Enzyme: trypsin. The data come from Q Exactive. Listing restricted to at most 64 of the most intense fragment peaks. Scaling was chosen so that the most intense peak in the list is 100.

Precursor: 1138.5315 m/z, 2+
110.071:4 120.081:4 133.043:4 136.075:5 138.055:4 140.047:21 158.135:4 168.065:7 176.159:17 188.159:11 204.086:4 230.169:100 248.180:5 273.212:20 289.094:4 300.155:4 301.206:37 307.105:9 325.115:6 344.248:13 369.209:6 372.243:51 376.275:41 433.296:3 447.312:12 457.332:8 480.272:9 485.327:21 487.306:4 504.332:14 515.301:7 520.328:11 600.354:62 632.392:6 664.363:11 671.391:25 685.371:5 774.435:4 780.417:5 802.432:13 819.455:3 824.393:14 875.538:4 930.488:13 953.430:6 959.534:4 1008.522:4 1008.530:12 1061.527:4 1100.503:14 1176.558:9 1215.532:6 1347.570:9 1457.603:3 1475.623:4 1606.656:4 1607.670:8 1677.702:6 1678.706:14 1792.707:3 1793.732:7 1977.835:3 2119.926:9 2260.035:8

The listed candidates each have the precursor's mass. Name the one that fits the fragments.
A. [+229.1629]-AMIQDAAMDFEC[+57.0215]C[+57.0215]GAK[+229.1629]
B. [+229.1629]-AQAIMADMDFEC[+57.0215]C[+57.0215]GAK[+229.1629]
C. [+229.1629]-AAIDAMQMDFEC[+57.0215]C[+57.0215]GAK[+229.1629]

C
For the b and y ions, the match counts are 12 for A, 12 for B and 17 for C.

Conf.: near certain
Fragment annotation:
m/z 120.081: Imm-F
m/z 133.043: Imm-C(cam)
m/z 230.169: tag ion
m/z 273.212: a1
m/z 289.094: internal C[+57.0215]GA
m/z 300.155: internal AID
m/z 301.206: b1
m/z 344.248: a2
m/z 372.243: b2
m/z 376.275: y1
m/z 447.312: y2
m/z 457.332: a3
m/z 485.327: b3
m/z 487.306: y3-NH3
m/z 504.332: y3
m/z 600.354: b4
m/z 664.363: y4
m/z 671.391: b5
m/z 774.435: a6
m/z 802.432: b6
m/z 824.393: y5
m/z 930.488: b7
m/z 953.430: y6
m/z 1061.527: b8
m/z 1100.503: y7
m/z 1176.558: b9
m/z 1215.532: y8
m/z 1457.603: y10-NH3